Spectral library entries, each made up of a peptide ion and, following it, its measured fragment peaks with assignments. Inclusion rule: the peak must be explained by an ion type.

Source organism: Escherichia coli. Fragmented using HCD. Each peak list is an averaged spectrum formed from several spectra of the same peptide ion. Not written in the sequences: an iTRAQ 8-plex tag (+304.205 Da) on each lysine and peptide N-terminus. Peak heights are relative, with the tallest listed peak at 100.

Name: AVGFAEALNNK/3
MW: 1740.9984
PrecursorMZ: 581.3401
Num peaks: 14
102.056 51 imm E
305.211 48 whole tag
340.207 15 y3++
376.249 62 b1
451.318 97 y1
475.318 46 b2
532.340 76 b3
565.359 27 y2
651.414 17 a4
662.378 17 y3-NH3
679.407 100 b4
750.446 43 b5
879.489 49 b6
950.527 31 b7
Match probability: 0.99